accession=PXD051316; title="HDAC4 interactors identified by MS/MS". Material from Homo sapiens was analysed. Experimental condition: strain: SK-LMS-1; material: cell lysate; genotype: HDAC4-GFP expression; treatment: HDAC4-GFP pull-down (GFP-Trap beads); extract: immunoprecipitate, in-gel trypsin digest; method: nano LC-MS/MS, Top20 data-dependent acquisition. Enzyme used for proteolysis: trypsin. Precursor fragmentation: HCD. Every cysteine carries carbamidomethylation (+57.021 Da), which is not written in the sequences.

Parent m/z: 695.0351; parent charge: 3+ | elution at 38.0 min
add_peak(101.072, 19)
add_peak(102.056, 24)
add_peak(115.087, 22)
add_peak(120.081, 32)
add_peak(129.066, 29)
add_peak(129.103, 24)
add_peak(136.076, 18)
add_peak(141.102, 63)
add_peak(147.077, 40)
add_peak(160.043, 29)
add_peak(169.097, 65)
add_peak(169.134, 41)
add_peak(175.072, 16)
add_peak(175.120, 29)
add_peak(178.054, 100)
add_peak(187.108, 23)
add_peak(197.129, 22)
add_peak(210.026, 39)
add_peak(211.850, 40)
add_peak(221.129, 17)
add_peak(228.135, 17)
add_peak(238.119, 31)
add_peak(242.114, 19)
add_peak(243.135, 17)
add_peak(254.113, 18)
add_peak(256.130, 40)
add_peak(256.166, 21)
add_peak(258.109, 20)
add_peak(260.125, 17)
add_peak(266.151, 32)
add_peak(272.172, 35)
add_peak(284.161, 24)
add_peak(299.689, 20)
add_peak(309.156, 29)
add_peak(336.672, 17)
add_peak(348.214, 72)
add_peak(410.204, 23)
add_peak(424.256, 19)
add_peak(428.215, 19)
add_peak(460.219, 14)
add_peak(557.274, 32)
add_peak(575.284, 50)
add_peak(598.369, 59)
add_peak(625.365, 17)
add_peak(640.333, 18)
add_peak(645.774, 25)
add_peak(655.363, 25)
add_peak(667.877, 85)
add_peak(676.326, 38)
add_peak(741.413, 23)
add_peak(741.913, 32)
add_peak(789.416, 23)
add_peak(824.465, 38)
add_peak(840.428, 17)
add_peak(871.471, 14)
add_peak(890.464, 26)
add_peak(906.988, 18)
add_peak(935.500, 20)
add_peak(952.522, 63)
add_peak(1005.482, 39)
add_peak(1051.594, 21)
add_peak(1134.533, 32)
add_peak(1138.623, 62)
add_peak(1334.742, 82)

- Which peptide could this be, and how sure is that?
  SSPASATFPVSVQEPPTKPR 0.99

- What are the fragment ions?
  101.072 -> imm Q, 102.056 -> imm E, 120.081 -> imm F, 147.077 -> a2, 175.072 -> b2, 175.120 -> y1, 238.119 -> int SPA-H2O, 242.114 -> int SAT-H2O, 254.113 -> b3-H2O, 256.130 -> int SPA, 260.125 -> int SAT, 266.151 -> int PVS-H2O, 272.172 -> y2, 284.161 -> int PVS, 299.689 -> y5²⁺, 348.214 -> y6²⁺, 424.256 -> int PPTK, 428.215 -> int PASAT, 575.284 -> int PASATF, 598.369 -> y5, 640.333 -> int PVSVQE, 667.877 -> y12²⁺, 741.413 -> y13²⁺, 741.913 -> y13²⁺ 13C, 824.465 -> y7, 935.500 -> y8-NH3, 952.522 -> y8, 1051.594 -> y9, 1138.623 -> y10, 1334.742 -> y12